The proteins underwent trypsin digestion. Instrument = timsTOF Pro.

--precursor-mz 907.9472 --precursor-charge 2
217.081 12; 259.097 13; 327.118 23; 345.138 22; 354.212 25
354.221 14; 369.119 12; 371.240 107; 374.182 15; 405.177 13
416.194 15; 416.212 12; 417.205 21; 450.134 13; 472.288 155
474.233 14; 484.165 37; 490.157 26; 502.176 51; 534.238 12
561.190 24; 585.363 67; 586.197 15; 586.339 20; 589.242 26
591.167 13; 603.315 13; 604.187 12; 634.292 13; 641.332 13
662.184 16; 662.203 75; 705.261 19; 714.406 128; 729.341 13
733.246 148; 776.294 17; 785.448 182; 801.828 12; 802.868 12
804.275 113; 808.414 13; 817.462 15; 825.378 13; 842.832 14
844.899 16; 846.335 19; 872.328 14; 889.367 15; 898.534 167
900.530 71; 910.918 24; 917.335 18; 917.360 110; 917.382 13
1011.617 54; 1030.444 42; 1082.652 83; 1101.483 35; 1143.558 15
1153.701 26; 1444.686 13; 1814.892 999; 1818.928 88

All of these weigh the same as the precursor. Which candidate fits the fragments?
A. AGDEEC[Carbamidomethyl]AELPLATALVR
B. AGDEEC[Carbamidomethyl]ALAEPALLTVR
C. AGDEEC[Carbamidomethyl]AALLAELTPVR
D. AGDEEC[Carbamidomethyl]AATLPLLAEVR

The peptide is AGDEEC[Carbamidomethyl]AALLAELTPVR (C). Matching b and y ions: 5 for A, 8 for B, 16 for C and 7 for D.

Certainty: very high, 99%
Assignments: parent 1814.89, y7 785.45, y8 898.53, y4 472.29, b7 733.25, y6 714.41, b8 804.28, b9 917.36, y3 371.24, y10 1082.65, b6 662.20, y5 585.36, y9 1011.62, b5 502.18, b10 1030.44, b5-H2O 484.17, b11 1101.48, int. EEC[Carbamidomethyl]A 490.16, y11 1153.70, y3-NH3 354.21, a9 889.37, int. C[Carbamidomethyl]AAL 416.19